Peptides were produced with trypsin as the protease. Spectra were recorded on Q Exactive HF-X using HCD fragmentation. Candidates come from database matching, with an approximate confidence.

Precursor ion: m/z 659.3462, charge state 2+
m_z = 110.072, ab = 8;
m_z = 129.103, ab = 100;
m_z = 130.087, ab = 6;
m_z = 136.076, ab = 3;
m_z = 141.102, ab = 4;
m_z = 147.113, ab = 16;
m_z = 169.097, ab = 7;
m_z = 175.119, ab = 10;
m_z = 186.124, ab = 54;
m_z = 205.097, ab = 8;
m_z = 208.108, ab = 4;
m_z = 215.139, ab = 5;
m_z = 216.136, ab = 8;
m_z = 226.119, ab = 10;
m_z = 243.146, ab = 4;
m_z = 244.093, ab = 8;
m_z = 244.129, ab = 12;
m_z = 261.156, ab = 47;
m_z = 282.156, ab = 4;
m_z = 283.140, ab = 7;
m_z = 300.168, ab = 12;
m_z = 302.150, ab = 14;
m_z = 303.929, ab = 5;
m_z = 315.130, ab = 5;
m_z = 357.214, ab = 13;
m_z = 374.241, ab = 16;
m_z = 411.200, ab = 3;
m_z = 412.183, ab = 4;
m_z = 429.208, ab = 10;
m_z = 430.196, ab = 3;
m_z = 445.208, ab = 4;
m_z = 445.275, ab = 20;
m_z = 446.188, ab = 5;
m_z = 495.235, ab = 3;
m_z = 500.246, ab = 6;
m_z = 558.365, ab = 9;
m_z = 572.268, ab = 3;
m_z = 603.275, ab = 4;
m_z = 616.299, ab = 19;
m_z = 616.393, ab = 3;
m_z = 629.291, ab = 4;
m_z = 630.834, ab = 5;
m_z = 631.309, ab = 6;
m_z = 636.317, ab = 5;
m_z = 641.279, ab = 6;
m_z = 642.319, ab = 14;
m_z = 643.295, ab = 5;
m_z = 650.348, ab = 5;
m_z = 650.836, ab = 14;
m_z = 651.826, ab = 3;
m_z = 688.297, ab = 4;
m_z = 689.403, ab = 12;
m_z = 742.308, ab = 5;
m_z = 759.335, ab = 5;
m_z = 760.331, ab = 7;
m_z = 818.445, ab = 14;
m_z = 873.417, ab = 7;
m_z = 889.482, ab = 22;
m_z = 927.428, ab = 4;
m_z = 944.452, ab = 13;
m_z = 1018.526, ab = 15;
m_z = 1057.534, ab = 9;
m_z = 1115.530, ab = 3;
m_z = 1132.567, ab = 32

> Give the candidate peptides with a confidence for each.
GKNEAEMLAINK
Estimated confidence: 99%
Next best: none

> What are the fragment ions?
mz,ion
129.10,y1-H2O
130.09,y1-NH3
147.11,y1
169.10,b2-NH3
186.12,b2
243.15,y2-H2O
244.09,int NE
244.13,y2-NH3
261.16,y2
282.16,b3-H2O
283.14,b3-NH3
300.17,b3
315.13,int NEA
357.21,y3-NH3
374.24,y3
411.20,b4-H2O
412.18,b4-NH3
429.21,b4
445.28,y4
500.25,b5
558.37,y5
629.29,b6
630.83,y11(2+)
650.84,parent-NH3(2+)
689.40,y6
760.33,b7
818.45,y7
873.42,b8
889.48,y8
927.43,b9-NH3
944.45,b9
1018.53,y9
1057.53,b10
1132.57,y10

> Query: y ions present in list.
y1, y2, y3, y4, y5, y6, y7, y8, y9, y10 and y11.

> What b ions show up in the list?
b2, b3, b4, b5, b6, b7, b8, b9 and b10.

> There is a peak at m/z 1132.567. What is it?
Peak m/z 1132.567 -> y10: the last 10 residues (NEAEMLAINK), charge 1+.